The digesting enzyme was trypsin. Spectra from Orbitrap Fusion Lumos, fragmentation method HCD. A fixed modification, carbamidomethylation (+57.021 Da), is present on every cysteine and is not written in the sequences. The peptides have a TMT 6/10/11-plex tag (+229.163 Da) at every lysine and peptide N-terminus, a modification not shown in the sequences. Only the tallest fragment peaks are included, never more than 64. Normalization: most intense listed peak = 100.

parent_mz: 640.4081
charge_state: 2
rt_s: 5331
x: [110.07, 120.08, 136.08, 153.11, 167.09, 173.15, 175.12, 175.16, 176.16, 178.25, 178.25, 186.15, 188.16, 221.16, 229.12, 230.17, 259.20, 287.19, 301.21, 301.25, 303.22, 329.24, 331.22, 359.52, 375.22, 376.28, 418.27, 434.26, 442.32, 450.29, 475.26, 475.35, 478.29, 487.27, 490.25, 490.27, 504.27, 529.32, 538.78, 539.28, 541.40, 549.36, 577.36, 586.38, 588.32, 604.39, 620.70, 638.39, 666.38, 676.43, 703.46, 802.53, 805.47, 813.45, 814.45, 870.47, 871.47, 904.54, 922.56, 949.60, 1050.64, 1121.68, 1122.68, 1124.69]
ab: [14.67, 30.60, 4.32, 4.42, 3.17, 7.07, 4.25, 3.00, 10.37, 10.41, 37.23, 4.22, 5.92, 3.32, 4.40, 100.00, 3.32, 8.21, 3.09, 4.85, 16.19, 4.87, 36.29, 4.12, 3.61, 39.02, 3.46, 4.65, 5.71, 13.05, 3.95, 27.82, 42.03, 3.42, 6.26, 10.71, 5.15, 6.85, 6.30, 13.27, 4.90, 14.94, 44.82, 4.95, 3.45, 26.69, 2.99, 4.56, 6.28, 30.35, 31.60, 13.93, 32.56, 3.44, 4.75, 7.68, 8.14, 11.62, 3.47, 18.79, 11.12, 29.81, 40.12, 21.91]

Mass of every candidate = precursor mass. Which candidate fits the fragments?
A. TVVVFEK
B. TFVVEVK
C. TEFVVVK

TFVVEVK (B).

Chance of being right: 99%
Peak annotations: immonium F at 120.08, int VE at 229.12, whole tag at 230.17, a1 at 303.22, b1 at 331.22, y1 at 376.28, a2 at 450.29, int FVVE at 475.26, y2 at 475.35, b2 at 478.29, a3 at 549.36, b3 at 577.36, y3-H2O at 586.38, y3 at 604.39, b4 at 676.43, y4 at 703.46, y5 at 802.53, b5 at 805.47, b6 at 904.54, y6 at 949.60